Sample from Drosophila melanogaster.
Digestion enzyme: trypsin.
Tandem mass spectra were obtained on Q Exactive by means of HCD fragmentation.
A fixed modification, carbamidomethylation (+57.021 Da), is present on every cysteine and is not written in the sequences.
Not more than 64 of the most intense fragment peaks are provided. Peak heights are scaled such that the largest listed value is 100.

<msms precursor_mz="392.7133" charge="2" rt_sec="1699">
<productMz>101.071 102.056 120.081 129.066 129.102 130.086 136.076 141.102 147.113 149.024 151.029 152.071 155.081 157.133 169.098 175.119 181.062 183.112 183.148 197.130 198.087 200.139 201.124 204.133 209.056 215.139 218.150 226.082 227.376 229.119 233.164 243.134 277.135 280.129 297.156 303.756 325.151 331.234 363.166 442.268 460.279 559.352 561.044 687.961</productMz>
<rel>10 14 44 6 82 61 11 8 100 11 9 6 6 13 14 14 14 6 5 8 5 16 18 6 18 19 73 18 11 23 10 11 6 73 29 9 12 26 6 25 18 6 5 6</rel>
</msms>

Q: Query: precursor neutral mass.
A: Computed: 783.412 Da. Method: (m/z − 1.00728) × 2.

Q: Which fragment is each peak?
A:
y1 147.11
y1-H2O 129.10
y2 218.15
y1-NH3 130.09
a3 297.16
y3 331.23
y4-H2O 442.27
internal VE 229.12
internal EL-CO 215.14
y2-NH3 201.12
y4 460.28
b2 226.08
b2-NH3 209.06
y2-H2O 200.14
imm E 102.06
b3 325.15
internal EL 243.13
imm Q 101.07
a2 198.09

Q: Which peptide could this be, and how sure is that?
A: (pyro)-QNVELAK (0.99)

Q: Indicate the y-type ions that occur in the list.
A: y1, y2, y3 and y4.